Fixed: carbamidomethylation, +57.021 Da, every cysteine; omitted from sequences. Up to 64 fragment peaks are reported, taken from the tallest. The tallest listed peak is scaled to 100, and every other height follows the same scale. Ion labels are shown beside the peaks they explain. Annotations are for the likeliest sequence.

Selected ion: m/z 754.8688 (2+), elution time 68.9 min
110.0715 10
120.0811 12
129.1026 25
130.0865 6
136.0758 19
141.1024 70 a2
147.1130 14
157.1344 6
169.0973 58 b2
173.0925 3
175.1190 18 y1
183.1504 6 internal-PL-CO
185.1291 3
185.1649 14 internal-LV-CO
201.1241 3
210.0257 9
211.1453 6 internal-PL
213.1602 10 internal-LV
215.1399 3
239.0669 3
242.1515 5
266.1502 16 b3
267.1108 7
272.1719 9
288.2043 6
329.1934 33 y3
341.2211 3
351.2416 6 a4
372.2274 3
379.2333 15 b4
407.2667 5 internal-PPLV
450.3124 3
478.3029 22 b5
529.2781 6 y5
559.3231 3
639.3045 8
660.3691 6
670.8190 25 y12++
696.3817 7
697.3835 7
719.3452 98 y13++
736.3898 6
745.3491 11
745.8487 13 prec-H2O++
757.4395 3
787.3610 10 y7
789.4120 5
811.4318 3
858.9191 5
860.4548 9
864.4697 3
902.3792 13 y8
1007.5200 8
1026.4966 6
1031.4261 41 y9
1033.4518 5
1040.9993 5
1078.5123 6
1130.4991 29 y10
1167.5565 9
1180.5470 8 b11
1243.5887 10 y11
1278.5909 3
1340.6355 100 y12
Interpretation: APPLVEN[Deamidated]EEAEPGR
Confidence: 99%
Alternatives: none close
Mods: deamidation on N7
Mass error: +5.0 ppm
Share of listed intensity explained: 70%
Bonds covered: 10 of 13
Neutral mass: 1507.723 Da

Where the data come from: Sample from Homo sapiens. Experimental condition: material: glioblastoma cell line cells. Dissociation method: HCD.